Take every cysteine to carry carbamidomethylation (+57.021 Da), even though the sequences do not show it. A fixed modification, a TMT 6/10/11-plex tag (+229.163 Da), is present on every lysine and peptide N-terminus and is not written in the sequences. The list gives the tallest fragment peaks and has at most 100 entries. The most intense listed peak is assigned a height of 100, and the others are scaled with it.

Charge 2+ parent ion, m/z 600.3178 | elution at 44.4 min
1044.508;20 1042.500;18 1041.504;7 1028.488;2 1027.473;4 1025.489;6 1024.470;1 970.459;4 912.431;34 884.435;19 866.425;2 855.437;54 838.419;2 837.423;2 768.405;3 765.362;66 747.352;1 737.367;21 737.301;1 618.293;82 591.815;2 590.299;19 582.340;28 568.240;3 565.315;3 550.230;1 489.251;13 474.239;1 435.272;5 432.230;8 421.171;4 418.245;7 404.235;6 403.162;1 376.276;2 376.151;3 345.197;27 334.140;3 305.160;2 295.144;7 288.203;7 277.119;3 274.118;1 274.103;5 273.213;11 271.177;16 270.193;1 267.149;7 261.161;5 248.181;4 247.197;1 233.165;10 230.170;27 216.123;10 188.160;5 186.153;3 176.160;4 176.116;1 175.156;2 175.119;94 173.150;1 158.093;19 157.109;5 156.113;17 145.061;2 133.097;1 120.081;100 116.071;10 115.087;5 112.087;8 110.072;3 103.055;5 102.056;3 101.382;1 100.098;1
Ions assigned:
y1 +R	175.119
y2 +I	288.203
y3 +F	435.272
y4 +F	582.340
y6 +GE	768.405
y7 +S	855.437
b1 +D	345.197
b2 +S	432.230
b3 +G	489.251
b4 +E	618.293
b5 +F	765.362
b6 +F	912.431
y1-H2O	157.109
y1-NH3	158.093
y2-H2O	270.193
y2-NH3	271.177
y3-NH3	418.245
y4-NH3	565.315
y7-H2O	837.423
b5-H2O	747.352
a2	404.235
a4	590.299
a5	737.367
a6	884.435
int(SG)	145.061
int(FI-CO)	233.165
int(FI)	261.161
int(FF-CO)	267.149
int(SGE)	274.103
int(EF)	277.119
int(FF)	295.144
int(GEF)	334.140
int(SGEF)	421.171
E immonium	102.056
R-NH3 immonium	112.087
F immonium	120.081
cleaved tag	230.170
First choice: DSGEFFIR (very high, 99%)
Molecular formula: C52[13C]4H83N12[15N]O16 | Monoisotopic mass: 1198.6185 Da | Mass error: +2.1 ppm | Share of listed intensity explained: 81% | Bonds covered: 7 of 7 | Neutral mass: 1198.621 Da | Residues the ladder does not order: none

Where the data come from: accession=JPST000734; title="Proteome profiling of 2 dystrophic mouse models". Sample origin: Mus musculus. Sample details: strain: C57BL/6 background; material: tibialis anterior muscle; health: mixed: healthy and Duchenne muscular dystrophy models; time: 16 weeks of age; multiplexed genotypes: wild type, mdx, mdx52 (3 mice each); fraction: IEF fraction 31. The sample was digested using trypsin. Instrument: Q Exactive, HCD.